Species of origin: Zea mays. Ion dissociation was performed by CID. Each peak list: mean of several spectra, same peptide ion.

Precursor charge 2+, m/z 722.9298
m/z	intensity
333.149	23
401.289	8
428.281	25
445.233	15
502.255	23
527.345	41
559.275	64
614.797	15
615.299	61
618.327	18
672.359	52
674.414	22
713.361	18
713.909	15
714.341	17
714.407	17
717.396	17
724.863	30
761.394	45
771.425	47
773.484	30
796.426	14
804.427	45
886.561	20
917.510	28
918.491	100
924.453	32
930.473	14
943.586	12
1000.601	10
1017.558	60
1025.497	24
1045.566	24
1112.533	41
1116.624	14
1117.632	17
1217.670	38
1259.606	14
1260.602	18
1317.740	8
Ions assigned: 428.28: b4 | 445.23: y5 | 502.26: y6 | 527.35: b5 | 559.28: y7 | 672.36: y8 | 674.41: b6 | 713.91: parent-H2O++ | 714.41: parent-NH3++ | 771.43: y9 | 773.48: b7 | 886.56: b8 | 918.49: y10 | 943.59: b9 | 1000.60: b10 | 1017.56: y11 | 1116.62: y12 | 1117.63: y12 13C | 1217.67: y13
Top hit: KVTVVFVLGGPGSGK
How sure: 0.99
Modifications: none | Calculated monoisotopic mass: 1443.8449 Da | Intensity explained: 55%